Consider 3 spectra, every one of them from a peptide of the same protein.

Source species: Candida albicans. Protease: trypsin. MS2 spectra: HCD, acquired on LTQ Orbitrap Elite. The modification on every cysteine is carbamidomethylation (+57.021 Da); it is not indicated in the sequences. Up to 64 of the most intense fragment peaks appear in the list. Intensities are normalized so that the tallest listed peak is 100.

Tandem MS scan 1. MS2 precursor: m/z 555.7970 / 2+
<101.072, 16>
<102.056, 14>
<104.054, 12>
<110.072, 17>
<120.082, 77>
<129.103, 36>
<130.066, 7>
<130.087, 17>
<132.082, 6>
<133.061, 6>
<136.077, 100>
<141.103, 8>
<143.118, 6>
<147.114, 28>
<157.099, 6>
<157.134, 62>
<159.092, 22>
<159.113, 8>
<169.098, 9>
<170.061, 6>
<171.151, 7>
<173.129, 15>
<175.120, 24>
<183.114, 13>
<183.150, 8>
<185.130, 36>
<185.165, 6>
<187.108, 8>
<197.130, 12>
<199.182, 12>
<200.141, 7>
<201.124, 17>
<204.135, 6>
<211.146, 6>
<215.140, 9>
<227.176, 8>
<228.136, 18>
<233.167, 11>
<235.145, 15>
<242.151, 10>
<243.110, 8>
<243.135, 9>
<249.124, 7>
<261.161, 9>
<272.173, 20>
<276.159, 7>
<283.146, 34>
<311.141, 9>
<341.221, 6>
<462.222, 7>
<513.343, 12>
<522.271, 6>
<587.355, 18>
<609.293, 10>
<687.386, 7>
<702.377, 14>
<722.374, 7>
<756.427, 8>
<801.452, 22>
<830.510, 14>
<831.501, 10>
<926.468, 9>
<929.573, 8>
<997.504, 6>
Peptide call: LAGFLFADEK
Estimated confidence: almost certain, 99%
Runners-up: none
Matched peaks:
<101.072, 16> ?
<102.056, 14> Imm-E
<104.054, 12> ?
<110.072, 17> ?
<120.082, 77> Imm-F
<129.103, 36> y1-H2O+
<130.066, 7> ?
<130.087, 17> y1-NH3+
<132.082, 6> ?
<133.061, 6> ?
<136.077, 100> ?
<141.103, 8> ?
<143.118, 6> ?
<147.114, 28> y1+
<157.099, 6> ?
<157.134, 62> a2+
<159.092, 22> ?
<159.113, 8> ?
<169.098, 9> ?
<170.061, 6> ?
<171.151, 7> ?
<173.129, 15> ?
<175.120, 24> ?
<183.114, 13> ?
<183.150, 8> ?
<185.130, 36> b2+
<185.165, 6> ?
<187.108, 8> ?
<197.130, 12> ?
<199.182, 12> ?
<200.141, 7> ?
<201.124, 17> ?
<204.135, 6> ?
<211.146, 6> ?
<215.140, 9> ?
<227.176, 8> ?
<228.136, 18> ?
<233.167, 11> ?
<235.145, 15> ?
<242.151, 10> b3+
<243.110, 8> ?
<243.135, 9> ?
<249.124, 7> ?
<261.161, 9> ?
<272.173, 20> ?
<276.159, 7> y2+
<283.146, 34> ?
<311.141, 9> ?
<341.221, 6> ?
<462.222, 7> y4+
<513.343, 12> ?
<522.271, 6> ?
<587.355, 18> ?
<609.293, 10> y5+
<687.386, 7> ?
<702.377, 14> ?
<722.374, 7> y6+
<756.427, 8> ?
<801.452, 22> ?
<830.510, 14> ?
<831.501, 10> ?
<926.468, 9> y8+
<929.573, 8> ?
<997.504, 6> y9+

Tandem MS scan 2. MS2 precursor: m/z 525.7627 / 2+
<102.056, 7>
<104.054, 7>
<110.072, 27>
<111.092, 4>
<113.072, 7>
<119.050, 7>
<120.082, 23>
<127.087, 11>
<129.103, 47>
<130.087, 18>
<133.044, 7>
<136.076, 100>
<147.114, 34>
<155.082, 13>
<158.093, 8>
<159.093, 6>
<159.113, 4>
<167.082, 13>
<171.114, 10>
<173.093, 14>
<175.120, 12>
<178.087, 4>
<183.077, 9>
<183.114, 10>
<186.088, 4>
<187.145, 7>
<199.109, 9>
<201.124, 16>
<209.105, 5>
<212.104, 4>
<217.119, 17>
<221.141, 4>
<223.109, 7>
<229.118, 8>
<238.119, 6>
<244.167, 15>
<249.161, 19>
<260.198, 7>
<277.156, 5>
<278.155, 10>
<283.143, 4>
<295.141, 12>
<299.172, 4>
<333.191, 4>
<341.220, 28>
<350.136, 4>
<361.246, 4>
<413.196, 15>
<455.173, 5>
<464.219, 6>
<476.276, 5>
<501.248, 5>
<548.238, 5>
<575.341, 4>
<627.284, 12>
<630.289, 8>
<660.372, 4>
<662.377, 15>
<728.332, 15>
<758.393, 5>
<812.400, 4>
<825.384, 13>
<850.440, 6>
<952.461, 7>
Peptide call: EAGMSVDTIK
Estimated confidence: almost certain, 99%
Runners-up: none
Matched peaks:
<102.056, 7> a1+
<104.054, 7> Imm-M
<110.072, 27> ?
<111.092, 4> ?
<113.072, 7> ?
<119.050, 7> ?
<120.082, 23> ?
<127.087, 11> ?
<129.103, 47> y1-H2O+
<130.087, 18> y1-NH3+
<133.044, 7> ?
<136.076, 100> ?
<147.114, 34> y1+
<155.082, 13> ?
<158.093, 8> ?
<159.093, 6> ?
<159.113, 4> ?
<167.082, 13> ?
<171.114, 10> ?
<173.093, 14> a2+
<175.120, 12> ?
<178.087, 4> ?
<183.077, 9> b2-H2O+
<183.114, 10> ?
<186.088, 4> ?
<187.145, 7> ?
<199.109, 9> ?
<201.124, 16> ?
<209.105, 5> ?
<212.104, 4> ?
<217.119, 17> ?
<221.141, 4> ?
<223.109, 7> ?
<229.118, 8> ?
<238.119, 6> ?
<244.167, 15> ?
<249.161, 19> ?
<260.198, 7> y2+
<277.156, 5> ?
<278.155, 10> ?
<283.143, 4> ?
<295.141, 12> ?
<299.172, 4> ?
<333.191, 4> ?
<341.220, 28> ?
<350.136, 4> ?
<361.246, 4> y3+
<413.196, 15> ?
<455.173, 5> ?
<464.219, 6> ?
<476.276, 5> y4+
<501.248, 5> ?
<548.238, 5> ?
<575.341, 4> y5+
<627.284, 12> ?
<630.289, 8> ?
<660.372, 4> ?
<662.377, 15> y6+
<728.332, 15> ?
<758.393, 5> ?
<812.400, 4> ?
<825.384, 13> ?
<850.440, 6> y8+
<952.461, 7> ?

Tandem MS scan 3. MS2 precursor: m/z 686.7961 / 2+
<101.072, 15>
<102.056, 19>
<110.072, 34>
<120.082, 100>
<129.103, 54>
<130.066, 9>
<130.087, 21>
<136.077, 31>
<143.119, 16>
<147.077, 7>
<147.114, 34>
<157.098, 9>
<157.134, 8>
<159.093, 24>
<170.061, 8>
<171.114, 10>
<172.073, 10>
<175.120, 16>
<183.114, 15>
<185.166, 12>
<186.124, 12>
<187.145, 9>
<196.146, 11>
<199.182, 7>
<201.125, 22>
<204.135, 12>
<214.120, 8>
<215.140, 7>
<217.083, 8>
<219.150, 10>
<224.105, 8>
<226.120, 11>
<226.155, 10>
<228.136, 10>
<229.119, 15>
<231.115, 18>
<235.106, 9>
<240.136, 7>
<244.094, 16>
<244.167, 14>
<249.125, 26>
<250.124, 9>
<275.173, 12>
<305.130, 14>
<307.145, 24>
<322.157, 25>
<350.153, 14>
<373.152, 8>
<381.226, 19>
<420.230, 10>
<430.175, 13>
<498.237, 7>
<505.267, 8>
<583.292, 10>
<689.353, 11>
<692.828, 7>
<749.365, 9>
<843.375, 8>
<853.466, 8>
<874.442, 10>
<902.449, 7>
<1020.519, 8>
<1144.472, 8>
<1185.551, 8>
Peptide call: LDDDAMEYLCK
Estimated confidence: almost certain, 99%
Runners-up: none
Matched peaks:
<101.072, 15> ?
<102.056, 19> Imm-E
<110.072, 34> ?
<120.082, 100> ?
<129.103, 54> y1-H2O+
<130.066, 9> ?
<130.087, 21> y1-NH3+
<136.077, 31> Imm-Y
<143.119, 16> ?
<147.077, 7> ?
<147.114, 34> y1+
<157.098, 9> ?
<157.134, 8> ?
<159.093, 24> ?
<170.061, 8> ?
<171.114, 10> ?
<172.073, 10> ?
<175.120, 16> ?
<183.114, 15> ?
<185.166, 12> ?
<186.124, 12> ?
<187.145, 9> ?
<196.146, 11> ?
<199.182, 7> ?
<201.125, 22> a2+
<204.135, 12> ?
<214.120, 8> ?
<215.140, 7> ?
<217.083, 8> ?
<219.150, 10> ?
<224.105, 8> ?
<226.120, 11> ?
<226.155, 10> ?
<228.136, 10> ?
<229.119, 15> b2+
<231.115, 18> ?
<235.106, 9> ?
<240.136, 7> ?
<244.094, 16> ?
<244.167, 14> ?
<249.125, 26> ?
<250.124, 9> ?
<275.173, 12> ?
<305.130, 14> ?
<307.145, 24> y2+
<322.157, 25> ?
<350.153, 14> ?
<373.152, 8> ?
<381.226, 19> ?
<420.230, 10> y3+
<430.175, 13> ?
<498.237, 7> ?
<505.267, 8> ?
<583.292, 10> y4+
<689.353, 11> ?
<692.828, 7> ?
<749.365, 9> ?
<843.375, 8> y6+
<853.466, 8> ?
<874.442, 10> ?
<902.449, 7> ?
<1020.519, 8> ?
<1144.472, 8> y9+
<1185.551, 8> ?

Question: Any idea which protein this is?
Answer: Chaperone ATPase (HSP104, A0A1D8PTP9).

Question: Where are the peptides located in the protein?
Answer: EAGMSVDTIK (130-139), LAGFLFADEK (624-633), LDDDAMEYLCK (803-813).

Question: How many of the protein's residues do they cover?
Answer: Of 899 residues, they cover 31 (3%).